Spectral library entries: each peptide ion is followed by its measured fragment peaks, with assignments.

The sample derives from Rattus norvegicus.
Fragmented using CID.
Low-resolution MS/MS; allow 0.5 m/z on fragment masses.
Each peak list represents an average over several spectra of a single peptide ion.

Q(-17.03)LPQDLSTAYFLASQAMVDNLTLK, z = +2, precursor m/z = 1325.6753
1. (138.07, 232)
2. (168.07, 393)
3. (204.10, 699)
4. (260.20, 267) [y2]
5. (290.10, 303)
6. (341.17, 325)
7. (361.27, 459) [y3]
8. (366.13, 501)
9. (565.27, 689) [b5]
10. (566.27, 216) [b5 iso1]
11. (588.37, 267) [y5]
12. (678.37, 999) [b6]
13. (679.37, 327) [b6 iso1]
14. (703.40, 495) [y6]
15. (704.40, 222) [y6 iso1]
16. (765.37, 266) [b7]
17. (802.47, 278) [y7]
18. (919.47, 779) [b9-H2O]
19. (920.47, 481) [b9-H2O iso1]
20. (933.53, 252) [y8]
21. (937.47, 217) [b9]
22. (938.47, 220)
23. (1004.57, 343) [y9]
24. (1100.53, 344) [b10]
25. (1101.53, 250) [b10 iso1]
26. (1112.07, 254)
27. (1112.60, 243)
28. (1213.63, 225) [y22++]
29. (1214.13, 305)
30. (1219.67, 432) [y11]
31. (1220.67, 382) [y11 iso1]
32. (1247.63, 227) [b11]
33. (1290.70, 305) [y12]
34. (1291.70, 288) [y12 iso1]
35. (1327.80, 317)
36. (1403.77, 237) [y13]
37. (1550.87, 235) [y14]
38. (1551.83, 235) [y14 iso1]
39. (1713.93, 265) [y15]
40. (1714.93, 242) [y15 iso1]
Confidence: near certain, 99%